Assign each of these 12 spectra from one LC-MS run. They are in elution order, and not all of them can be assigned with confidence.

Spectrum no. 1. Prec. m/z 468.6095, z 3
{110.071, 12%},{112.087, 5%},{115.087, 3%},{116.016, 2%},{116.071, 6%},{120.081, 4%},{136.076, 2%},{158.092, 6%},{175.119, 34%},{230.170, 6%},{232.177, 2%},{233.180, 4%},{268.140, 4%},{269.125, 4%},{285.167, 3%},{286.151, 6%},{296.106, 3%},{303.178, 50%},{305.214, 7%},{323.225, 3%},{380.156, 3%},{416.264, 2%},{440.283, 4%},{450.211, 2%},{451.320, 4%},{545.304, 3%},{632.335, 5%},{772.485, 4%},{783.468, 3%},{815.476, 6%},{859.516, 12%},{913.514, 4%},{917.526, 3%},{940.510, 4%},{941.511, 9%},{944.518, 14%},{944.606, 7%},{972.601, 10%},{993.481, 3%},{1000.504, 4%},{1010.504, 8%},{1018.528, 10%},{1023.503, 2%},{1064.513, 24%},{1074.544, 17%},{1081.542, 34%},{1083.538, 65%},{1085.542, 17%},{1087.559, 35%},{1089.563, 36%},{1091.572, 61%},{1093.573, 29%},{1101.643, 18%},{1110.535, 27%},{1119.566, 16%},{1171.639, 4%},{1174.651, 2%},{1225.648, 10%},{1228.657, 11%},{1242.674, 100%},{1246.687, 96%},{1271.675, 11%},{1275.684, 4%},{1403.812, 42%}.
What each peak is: none made
Ranked matches: unidentified
Neutral mass: 1402.807 Da

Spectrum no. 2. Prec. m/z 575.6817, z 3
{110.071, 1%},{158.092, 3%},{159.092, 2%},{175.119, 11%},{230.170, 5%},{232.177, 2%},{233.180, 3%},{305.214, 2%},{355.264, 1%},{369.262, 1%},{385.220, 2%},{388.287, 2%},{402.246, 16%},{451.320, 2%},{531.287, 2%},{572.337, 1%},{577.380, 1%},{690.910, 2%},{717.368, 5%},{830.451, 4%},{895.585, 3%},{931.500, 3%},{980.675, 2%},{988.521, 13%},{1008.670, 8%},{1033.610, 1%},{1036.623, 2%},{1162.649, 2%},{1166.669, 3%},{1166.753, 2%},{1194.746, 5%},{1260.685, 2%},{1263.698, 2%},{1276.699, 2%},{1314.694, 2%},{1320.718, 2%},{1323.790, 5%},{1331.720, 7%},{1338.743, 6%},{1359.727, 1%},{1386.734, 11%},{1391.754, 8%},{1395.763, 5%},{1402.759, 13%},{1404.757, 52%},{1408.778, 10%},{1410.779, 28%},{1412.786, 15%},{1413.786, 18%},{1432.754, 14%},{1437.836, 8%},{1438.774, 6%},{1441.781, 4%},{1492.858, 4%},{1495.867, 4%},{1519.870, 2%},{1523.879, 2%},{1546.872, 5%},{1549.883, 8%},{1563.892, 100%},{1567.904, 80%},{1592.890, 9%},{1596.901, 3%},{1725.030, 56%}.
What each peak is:
158.092  y1-NH3
159.092  immonium W
175.119  y1
305.214  whole tag
369.262  b1^2
385.220  y4-NH3
402.246  y4
531.287  y5
690.910  b7^2
717.368  y6
830.451  y7
895.585  b3
931.500  y8
980.675  a4
988.521  y9
1008.670  b4
1166.753  a5
1194.746  b5
1323.790  b6
1437.836  b8
1725.030  precursor
Ranked matches:
- [TMTpro]-K[TMTpro]GTLWEGGIR	strong, 90%
Matched intensity: 25%; Backbone bonds with an ion: 9 of 9; Neutral mass: 1724.023 Da; Residues whose order the peaks leave open: none

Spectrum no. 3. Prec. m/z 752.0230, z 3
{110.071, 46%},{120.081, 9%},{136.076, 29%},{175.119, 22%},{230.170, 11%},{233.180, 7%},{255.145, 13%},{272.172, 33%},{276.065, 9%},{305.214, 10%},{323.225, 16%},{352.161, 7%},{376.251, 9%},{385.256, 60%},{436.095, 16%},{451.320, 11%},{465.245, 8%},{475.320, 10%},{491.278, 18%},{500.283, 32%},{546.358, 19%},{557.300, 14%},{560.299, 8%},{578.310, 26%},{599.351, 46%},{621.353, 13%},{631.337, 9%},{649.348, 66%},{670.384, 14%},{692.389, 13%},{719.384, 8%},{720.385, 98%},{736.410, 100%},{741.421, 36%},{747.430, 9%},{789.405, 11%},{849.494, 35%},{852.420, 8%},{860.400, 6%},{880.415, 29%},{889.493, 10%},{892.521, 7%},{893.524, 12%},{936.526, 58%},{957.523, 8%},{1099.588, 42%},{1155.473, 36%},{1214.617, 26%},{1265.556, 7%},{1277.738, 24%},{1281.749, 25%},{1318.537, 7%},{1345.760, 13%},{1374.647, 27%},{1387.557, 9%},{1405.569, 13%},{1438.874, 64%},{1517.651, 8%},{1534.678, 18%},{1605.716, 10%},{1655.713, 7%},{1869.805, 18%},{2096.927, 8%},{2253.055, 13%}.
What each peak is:
110.071  immonium H
136.076  immonium Y
175.119  y1
255.145  y2-NH3
272.172  y2
276.065  int(C[Carbamidomethyl]D)
305.214  whole tag
352.161  int(HVD)
376.251  b1
385.256  y3
436.095  int(C[Carbamidomethyl]C[Carbamidomethyl]D)
465.245  int(LHVD)
491.278  b2
500.283  y4
560.299  b3-H2O
578.310  b3
599.351  y5
621.353  a4
631.337  b4-H2O
649.348  b4
692.389  a5
719.384  y6-NH3
720.385  b5
736.410  y6
849.494  y7
852.420  a6
880.415  b6
936.526  y8
1099.588  y9
1155.473  b8
1214.617  y10
1318.537  b9
1374.647  y11
1387.557  b10-H2O
1405.569  b10
1517.651  y12-NH3
1534.678  y12
1605.716  y13
1655.713  b12
1869.805  b14
Ranked matches:
- [TMTpro]-ADSAAC[Carbamidomethyl]C[Carbamidomethyl]DYSLHVDIPR	very strong, 99%
Matched intensity: 74%; Backbone bonds with an ion: 16 of 16; Neutral mass: 2253.047 Da; Residues whose order the peaks leave open: none

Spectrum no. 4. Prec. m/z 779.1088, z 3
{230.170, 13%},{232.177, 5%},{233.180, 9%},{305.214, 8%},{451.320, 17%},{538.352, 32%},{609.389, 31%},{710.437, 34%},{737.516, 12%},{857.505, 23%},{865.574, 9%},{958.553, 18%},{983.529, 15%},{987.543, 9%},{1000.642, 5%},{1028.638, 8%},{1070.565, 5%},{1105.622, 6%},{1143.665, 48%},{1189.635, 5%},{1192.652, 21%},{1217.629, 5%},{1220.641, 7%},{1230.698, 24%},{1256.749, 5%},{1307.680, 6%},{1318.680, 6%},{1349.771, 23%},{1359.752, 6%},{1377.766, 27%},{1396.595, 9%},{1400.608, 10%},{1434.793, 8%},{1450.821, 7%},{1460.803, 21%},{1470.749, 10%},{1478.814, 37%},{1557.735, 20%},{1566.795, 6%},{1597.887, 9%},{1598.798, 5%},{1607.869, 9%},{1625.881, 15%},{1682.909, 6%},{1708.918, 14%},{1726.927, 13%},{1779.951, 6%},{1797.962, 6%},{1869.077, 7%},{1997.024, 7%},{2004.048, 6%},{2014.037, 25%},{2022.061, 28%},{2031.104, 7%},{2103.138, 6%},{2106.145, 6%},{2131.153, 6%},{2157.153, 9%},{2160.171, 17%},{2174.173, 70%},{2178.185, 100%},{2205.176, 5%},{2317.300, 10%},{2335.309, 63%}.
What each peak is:
305.214  whole tag
451.320  y1
538.352  y2
609.389  y3
710.437  y4
737.516  b1
857.505  y5
865.574  b2
958.553  y6
1000.642  a3
1028.638  b3
1105.622  y7
1143.665  b4
1192.652  y8
1230.698  b5
1307.680  y9
1349.771  a6
1359.752  b6-H2O
1377.766  b6
1450.821  a7
1460.803  b7-H2O
1470.749  y10
1478.814  b7
1597.887  a8
1598.798  y11
1607.869  b8-H2O
1625.881  b8
1708.918  b9-H2O
1726.927  b9
1779.951  b10-H2O
1797.962  b10
2335.309  precursor
Ranked matches:
- [TMTpro]-K[TMTpro]QYDSFTFTASK[TMTpro]	very strong, 99%
Matched intensity: 56%; Backbone bonds with an ion: 11 of 11; Neutral mass: 2334.305 Da; Residues whose order the peaks leave open: none

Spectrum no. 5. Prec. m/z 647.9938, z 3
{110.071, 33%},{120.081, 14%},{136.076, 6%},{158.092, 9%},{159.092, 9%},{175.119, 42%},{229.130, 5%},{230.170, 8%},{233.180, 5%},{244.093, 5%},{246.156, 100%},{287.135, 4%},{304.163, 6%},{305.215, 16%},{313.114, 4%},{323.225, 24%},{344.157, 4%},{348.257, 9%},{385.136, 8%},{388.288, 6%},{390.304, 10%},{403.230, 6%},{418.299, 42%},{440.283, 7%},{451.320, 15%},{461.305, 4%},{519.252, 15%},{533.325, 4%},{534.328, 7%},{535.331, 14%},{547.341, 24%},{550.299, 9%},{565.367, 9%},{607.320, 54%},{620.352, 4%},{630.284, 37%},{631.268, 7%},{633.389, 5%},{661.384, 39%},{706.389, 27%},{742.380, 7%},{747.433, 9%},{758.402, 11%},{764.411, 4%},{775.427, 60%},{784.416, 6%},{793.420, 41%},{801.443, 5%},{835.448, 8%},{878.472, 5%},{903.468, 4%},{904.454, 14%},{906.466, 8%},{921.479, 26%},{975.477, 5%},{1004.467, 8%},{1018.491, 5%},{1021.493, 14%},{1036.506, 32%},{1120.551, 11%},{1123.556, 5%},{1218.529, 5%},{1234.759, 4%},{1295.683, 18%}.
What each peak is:
120.081  immonium F
158.092  y1-NH3
175.119  y1
244.093  int(EN)
287.135  y2-NH3
304.163  y2
305.215  whole tag
390.304  a1
403.230  y3
418.299  b1
547.341  b2
550.299  y4
607.320  y5
633.389  a3
661.384  b3
706.389  y6
747.433  a4
758.402  b4-NH3
775.427  b4
793.420  y7
878.472  a5
903.468  y8-H2O
904.454  y8-NH3
906.466  b5
921.479  y8
1004.467  b6-NH3
1018.491  y9-H2O
1021.493  b6
1036.506  y9
Ranked matches:
- [TMTpro]-IENNMDQSVGFVER	very strong, 99%
Matched intensity: 57%; Backbone bonds with an ion: 13 of 13; Neutral mass: 1940.960 Da; Residues whose order the peaks leave open: none

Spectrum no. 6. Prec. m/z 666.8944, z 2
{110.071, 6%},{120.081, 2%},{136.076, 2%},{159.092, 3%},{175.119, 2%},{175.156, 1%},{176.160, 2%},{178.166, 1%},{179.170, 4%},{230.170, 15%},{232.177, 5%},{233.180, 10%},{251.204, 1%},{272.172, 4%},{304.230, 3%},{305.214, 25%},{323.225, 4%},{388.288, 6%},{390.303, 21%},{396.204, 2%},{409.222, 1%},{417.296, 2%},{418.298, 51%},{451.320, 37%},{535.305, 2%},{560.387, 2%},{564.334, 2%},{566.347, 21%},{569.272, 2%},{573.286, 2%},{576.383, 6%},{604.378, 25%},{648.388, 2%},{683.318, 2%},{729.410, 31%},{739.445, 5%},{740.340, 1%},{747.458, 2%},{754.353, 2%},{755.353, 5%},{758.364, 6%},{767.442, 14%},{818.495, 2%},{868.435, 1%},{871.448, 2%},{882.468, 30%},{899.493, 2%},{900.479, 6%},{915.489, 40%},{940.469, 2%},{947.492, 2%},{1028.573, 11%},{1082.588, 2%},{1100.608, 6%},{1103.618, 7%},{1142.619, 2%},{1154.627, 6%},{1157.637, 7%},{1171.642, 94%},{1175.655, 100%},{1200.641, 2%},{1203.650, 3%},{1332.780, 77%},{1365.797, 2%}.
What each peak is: none made
Ranked matches: no reliable match
Neutral mass: 1331.774 Da

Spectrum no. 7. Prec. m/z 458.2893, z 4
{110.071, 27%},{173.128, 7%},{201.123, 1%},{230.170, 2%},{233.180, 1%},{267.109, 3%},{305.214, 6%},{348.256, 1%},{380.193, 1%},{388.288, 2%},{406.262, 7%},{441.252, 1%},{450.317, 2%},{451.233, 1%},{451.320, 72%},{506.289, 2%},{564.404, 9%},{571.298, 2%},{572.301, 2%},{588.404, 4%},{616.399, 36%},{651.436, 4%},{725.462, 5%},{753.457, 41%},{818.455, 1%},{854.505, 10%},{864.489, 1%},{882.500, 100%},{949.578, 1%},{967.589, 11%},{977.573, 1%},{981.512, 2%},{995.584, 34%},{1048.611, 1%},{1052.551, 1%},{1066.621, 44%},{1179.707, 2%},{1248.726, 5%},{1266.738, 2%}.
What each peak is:
110.071  immonium H
173.128  int(LS-CO)
201.123  int(LS)
267.109  int(HE)
305.214  whole tag
380.193  int(LHE)
406.262  b1
451.233  int(HEIA)
451.320  y1
564.404  y2
588.404  a3
616.399  b3
651.436  y3
725.462  a4
753.457  b4
854.505  a5
864.489  b5-H2O
882.500  b5
967.589  a6
977.573  b6-H2O
995.584  b6
1048.611  b7-H2O
1066.621  b7
1179.707  b8
1248.726  b9-H2O
1266.738  b9
Ranked matches:
- [TMTpro]-TPLHEIALSIK[TMTpro]	very strong, 99%
Matched intensity: 95%; Backbone bonds with an ion: 9 of 10; Neutral mass: 1829.128 Da; Residues whose order the peaks leave open: P2-L3

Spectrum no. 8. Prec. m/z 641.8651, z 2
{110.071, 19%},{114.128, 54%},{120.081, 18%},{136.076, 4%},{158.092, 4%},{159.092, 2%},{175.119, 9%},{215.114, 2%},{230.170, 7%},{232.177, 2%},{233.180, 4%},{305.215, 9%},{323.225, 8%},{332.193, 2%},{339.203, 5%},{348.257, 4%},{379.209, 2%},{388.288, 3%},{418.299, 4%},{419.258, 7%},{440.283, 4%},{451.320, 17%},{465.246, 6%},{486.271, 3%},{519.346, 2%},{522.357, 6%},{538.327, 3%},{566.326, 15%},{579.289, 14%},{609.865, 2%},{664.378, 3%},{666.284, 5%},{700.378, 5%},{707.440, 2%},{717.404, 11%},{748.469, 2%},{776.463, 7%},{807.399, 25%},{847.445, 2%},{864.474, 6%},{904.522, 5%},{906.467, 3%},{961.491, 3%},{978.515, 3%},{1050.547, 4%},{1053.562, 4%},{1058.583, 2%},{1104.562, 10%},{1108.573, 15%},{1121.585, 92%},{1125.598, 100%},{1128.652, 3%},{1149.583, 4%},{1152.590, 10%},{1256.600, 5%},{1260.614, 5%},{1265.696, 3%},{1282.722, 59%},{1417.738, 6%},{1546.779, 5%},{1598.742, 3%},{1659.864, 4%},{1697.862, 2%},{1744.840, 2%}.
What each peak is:
120.081  immonium F
158.092  y1-NH3
175.119  y1
215.114  y2-NH3
305.215  whole tag
379.209  y3
419.258  b1
538.327  a2
566.326  b2
700.378  y6-NH3
717.404  y6
748.469  a4
776.463  b4
847.445  y7-NH3
864.474  y7
904.522  b5
1282.722  precursor
Ranked matches:
- [TMTpro]-NFPLQFGR	strong, 90%
Matched intensity: 25%; Backbone bonds with an ion: 5 of 7; Neutral mass: 1281.716 Da; Residues whose order the peaks leave open: P3-L4, F6-G7

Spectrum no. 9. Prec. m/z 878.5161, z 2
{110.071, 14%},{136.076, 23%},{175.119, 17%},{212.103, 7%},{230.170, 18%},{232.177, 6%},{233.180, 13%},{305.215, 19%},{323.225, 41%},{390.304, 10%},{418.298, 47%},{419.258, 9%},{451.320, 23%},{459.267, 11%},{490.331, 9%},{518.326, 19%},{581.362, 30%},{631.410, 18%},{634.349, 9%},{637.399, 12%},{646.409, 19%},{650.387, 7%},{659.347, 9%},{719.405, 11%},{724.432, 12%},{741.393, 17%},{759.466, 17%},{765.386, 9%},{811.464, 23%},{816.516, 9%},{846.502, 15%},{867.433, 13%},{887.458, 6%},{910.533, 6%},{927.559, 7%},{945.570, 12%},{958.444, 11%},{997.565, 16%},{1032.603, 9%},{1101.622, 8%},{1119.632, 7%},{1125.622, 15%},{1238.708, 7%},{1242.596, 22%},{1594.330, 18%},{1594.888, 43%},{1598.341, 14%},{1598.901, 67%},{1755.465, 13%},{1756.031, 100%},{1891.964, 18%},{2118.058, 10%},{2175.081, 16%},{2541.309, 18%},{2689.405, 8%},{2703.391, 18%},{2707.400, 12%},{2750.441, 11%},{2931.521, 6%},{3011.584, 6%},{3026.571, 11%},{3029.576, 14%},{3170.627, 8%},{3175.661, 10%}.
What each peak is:
305.215  whole tag
419.258  b2
451.320  y1
490.331  a3
518.326  b3
631.410  b4
637.399  y2
724.432  y3
759.466  b5
811.464  y4
846.502  b6
910.533  y5
927.559  b7-H2O
945.570  b7
997.565  y6
1032.603  b8
1101.622  b9-H2O
1119.632  b9
1125.622  y7
1238.708  y8
1756.031  precursor
Ranked matches:
- [TMTpro]-GGVIQSVSSWK[TMTpro]	very strong, 99%
Matched intensity: 34%; Backbone bonds with an ion: 9 of 10; Neutral mass: 1755.018 Da; Residues whose order the peaks leave open: G1-G2

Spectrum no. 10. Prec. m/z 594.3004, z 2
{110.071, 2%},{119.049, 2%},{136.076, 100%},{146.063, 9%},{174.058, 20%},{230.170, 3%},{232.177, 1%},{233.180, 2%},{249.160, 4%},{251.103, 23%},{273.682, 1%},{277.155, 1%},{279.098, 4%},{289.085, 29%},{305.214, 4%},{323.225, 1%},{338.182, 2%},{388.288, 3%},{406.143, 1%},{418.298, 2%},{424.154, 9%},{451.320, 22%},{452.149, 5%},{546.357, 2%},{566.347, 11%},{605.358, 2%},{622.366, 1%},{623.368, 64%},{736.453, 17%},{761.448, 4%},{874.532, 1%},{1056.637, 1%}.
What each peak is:
136.076  immonium Y
146.063  a1
174.058  b1
249.160  int(YL-CO)
251.103  int(DY-CO)
277.155  int(YL)
279.098  int(DY)
289.085  b2
305.214  whole tag
424.154  a3
451.320  y1
452.149  b3
566.347  y2
605.358  y3-H2O
623.368  y3
736.453  y4
Ranked matches:
- [Acetyl]-MDYLGDK[TMTpro]	very strong, 99%
Matched intensity: 91%; Backbone bonds with an ion: 6 of 6; Neutral mass: 1186.586 Da; Residues whose order the peaks leave open: none

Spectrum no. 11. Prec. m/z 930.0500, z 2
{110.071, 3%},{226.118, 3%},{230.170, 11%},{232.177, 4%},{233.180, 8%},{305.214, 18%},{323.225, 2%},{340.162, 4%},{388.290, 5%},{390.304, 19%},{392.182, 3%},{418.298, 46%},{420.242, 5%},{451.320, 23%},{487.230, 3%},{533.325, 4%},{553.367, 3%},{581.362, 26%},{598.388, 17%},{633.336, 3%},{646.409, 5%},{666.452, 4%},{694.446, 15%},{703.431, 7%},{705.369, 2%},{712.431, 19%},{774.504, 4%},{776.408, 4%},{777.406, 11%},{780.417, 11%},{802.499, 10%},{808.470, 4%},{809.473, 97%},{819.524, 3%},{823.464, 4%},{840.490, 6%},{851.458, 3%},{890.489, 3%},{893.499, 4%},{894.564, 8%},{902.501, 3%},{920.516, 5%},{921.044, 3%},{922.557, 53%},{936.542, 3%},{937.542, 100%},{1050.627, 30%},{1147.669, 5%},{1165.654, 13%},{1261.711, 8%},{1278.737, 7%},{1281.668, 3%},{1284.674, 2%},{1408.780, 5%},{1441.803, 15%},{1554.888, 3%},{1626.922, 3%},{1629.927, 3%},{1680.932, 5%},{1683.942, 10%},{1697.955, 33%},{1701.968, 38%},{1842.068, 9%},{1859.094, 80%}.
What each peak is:
226.118  int(PQ)
305.214  whole tag
340.162  int(PQN)
390.304  a1
392.182  int(YLD)
418.298  b1
451.320  y1
487.230  int(PQNF)
553.367  a2
581.362  b2
598.388  y2
666.452  a3
694.446  b3
712.431  y3
809.473  b4
823.464  y4-NH3
840.490  y4
894.564  a5
920.516  y5-NH3
921.044  precursor-H2O^2
922.557  b5
937.542  y5
1050.627  y6
1147.669  b7
1165.654  y7
1261.711  b8
1278.737  y8
1408.780  b9
1441.803  y9
1859.094  precursor
Ranked matches:
- [TMTpro]-IYLDLPQNFK[TMTpro]	very strong, 99%
Matched intensity: 74%; Backbone bonds with an ion: 9 of 9; Neutral mass: 1858.085 Da; Residues whose order the peaks leave open: none

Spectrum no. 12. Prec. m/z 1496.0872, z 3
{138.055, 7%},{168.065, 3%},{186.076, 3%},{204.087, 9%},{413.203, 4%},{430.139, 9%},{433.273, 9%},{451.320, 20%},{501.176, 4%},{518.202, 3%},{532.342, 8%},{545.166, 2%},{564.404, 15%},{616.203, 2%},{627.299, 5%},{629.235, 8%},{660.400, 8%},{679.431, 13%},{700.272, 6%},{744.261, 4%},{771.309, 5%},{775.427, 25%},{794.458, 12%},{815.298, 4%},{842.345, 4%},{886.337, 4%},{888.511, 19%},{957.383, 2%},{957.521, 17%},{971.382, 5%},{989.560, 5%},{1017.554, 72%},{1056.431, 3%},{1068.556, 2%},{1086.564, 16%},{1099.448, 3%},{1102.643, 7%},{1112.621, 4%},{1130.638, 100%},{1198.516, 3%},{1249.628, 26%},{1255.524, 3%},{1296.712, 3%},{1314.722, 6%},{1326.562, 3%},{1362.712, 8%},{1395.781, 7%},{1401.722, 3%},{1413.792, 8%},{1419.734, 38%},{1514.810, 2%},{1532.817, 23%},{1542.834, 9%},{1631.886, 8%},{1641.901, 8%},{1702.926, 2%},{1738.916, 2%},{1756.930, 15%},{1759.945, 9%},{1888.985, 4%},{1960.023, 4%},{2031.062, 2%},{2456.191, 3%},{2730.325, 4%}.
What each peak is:
413.203  int(PSVE)
430.139  int(DPC[Carbamidomethyl]G)
433.273  b1
451.320  y1
501.176  int(PC[Carbamidomethyl]GDA)
532.342  b2
564.404  y2
627.299  int(PSVEVD)
629.235  int(PC[Carbamidomethyl]GDAQ)
660.400  b3
679.431  y3
775.427  b4
794.458  y4
888.511  b5
957.521  y5
989.560  a6
1017.554  b6
1068.556  y6-H2O
1086.564  y6
1102.643  a7
1112.621  b7-H2O
1130.638  b7
1249.628  y7
1296.712  b9-H2O
1314.722  b9
1362.712  y8
1395.781  b10-H2O
1401.722  y9-H2O
1413.792  b10
1419.734  y9
1514.810  y10-H2O
1532.817  y10
1542.834  b11
1631.886  y11
1641.901  b12
1702.926  y12
1738.916  b13-H2O
1756.930  b13
1759.945  y13
1888.985  y14
1960.023  y15
2031.062  y16
2456.191  b20
2730.325  y23
Ranked matches:
- [TMTpro]-QVQDLELPSVEVDPC[Carbamidomethyl]GDAQAAAEGAVLGLYEYDDLK[TMTpro]	very strong, 99%
Matched intensity: 88%; Backbone bonds with an ion: 28 of 35; Neutral mass: 4485.240 Da; Residues whose order the peaks leave open: P8-S9, P14-A20

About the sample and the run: The sample material stems from Rattus norvegicus. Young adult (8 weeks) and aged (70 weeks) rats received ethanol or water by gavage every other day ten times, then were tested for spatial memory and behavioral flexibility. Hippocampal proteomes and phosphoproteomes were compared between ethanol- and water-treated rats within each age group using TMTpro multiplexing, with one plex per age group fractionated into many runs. Sample details: material: hippocampus; time: aged (70 weeks old at start); tmt mix: ethanol gavage and water gavage rats; fraction: 15. The protease used was trypsin. The peptides were measured on Q Exactive HF.